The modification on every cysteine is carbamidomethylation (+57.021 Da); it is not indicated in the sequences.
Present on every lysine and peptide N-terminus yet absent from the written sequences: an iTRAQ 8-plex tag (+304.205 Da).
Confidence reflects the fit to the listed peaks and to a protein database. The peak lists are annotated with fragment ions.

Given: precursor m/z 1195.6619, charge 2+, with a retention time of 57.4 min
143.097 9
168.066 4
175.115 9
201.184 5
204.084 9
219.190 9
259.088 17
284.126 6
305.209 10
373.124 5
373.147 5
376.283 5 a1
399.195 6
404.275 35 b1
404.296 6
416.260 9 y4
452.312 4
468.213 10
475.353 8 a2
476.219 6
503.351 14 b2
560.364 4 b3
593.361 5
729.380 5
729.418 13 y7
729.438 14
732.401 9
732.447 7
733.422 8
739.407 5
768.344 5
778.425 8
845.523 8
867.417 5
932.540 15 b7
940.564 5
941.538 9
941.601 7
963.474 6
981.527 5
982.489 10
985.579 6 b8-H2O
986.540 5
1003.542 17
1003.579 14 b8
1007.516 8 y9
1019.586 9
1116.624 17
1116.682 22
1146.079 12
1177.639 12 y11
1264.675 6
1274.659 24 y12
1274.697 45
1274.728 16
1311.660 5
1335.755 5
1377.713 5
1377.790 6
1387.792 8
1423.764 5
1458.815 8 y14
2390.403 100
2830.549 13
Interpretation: VVGGDISAIPGLYDAIEGAIR
Match confidence: 0.99
Modified residues: only the fixed ones | Molecular formula: C100[13C]7H176N27[15N]O33 | Calculated monoisotopic mass: 2389.3160 Da | Precursor mass error: -2.8 ppm | Share of listed intensity explained: 24% | Cleavages seen: 10 of 20 | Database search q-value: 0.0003 | From protein: Synaptotagmin (Ahy_A01g001268, A0A445EMS9) | Organism: Arachis hypogaea | Precursor neutral mass: 2389.309 Da

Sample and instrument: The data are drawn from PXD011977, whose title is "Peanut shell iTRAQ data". The sample analysed here came from Arachis hypogaea. The proteins had been digested by trypsin. Which instrument? TripleTOF 5600.